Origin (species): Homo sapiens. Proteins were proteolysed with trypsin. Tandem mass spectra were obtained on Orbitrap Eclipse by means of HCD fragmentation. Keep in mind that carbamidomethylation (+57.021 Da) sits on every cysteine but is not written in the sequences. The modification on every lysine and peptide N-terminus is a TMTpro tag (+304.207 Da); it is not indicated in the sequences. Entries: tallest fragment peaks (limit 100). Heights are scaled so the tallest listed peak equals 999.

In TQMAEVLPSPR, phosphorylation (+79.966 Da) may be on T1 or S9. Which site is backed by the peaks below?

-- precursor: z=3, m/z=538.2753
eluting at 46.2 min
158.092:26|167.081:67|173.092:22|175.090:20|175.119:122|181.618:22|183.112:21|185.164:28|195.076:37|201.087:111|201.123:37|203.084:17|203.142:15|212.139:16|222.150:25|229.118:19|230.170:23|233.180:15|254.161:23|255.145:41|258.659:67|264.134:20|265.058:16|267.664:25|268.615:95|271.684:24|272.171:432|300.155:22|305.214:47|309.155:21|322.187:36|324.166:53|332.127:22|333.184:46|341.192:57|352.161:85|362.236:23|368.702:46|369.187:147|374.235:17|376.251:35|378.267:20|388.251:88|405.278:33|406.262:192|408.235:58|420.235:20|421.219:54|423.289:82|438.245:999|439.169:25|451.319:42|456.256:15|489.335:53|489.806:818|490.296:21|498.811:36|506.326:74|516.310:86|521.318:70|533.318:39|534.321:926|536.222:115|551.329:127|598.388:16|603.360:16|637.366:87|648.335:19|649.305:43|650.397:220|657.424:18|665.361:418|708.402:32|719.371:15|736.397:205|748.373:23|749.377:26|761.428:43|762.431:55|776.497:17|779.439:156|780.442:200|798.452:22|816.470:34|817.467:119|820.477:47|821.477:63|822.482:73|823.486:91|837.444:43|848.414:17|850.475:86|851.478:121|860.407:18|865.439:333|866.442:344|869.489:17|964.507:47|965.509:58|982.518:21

S9 is the modified position, so the peptide reads TQMAEVLPS[Phospho]PR. S9 fits b2 at 534.321, b3 at 665.361 and b5 at 865.439; the alternative, T1, fails to.

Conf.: 0.99
Assignments: 158.092 y1-NH3; 173.092 int. AE-CO; 175.090 int. MA-CO; 175.119 y1; 201.087 int. AE; 201.123 int. EV-CO; 203.084 int. MA; 229.118 int. EV; 254.161 y2-H2O; 255.145 y2-NH3; 265.058 int. PS[Phospho]; 268.615 y4²⁺; 272.171 y2; 300.155 int. AEV; 305.214 tag ion; 332.127 int. MAE; 341.192 y3-H3PO4; 378.267 a1; 406.262 b1; 438.245 y4-H3PO4; 439.169 y3; 506.326 a2; 516.310 b2-H2O; 534.321 b2; 536.222 y4; 551.329 y5-H3PO4; 637.366 a3; 648.335 b3-NH3; 649.305 y5; 650.397 y6-H3PO4; 665.361 b3; 708.402 a4; 719.371 b4-NH3; 736.397 b4; 748.373 y6; 779.439 y7-H3PO4; 837.444 a5; 848.414 b5-NH3; 850.475 y8-H3PO4; 865.439 b5; 866.442 b5 iso1; 964.507 b6